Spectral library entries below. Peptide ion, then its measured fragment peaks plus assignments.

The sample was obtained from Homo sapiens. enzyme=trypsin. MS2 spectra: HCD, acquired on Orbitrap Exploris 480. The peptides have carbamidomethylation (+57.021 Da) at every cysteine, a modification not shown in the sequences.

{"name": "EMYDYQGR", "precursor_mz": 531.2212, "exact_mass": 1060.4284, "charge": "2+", "peaks": [[120.081, 0.16], [129.103, 0.22], [136.076, 0.98, "immonium Y"], [140.400, 0.11], [147.111, 0.16], [167.081, 0.35], [174.231, 0.12], [174.265, 0.11], [174.321, 0.12], [175.118, 0.14, "y1"], [185.092, 0.31], [216.098, 0.21], [226.991, 0.19], [227.020, 0.21], [232.140, 0.25, "y2"], [233.094, 0.32, "a2"], [239.115, 0.14], [240.097, 0.10], [244.093, 0.11], [258.143, 0.12], [261.089, 0.14, "b2"], [279.100, 0.13, "internal YD"], [316.131, 0.12], [390.165, 0.11], [430.632, 0.09], [513.279, 0.63], [514.263, 1.00], [523.262, 0.58, "y4"], [638.291, 0.60, "y5"], [801.352, 0.52, "y6"], [857.526, 0.13]]}
Probability: 0.99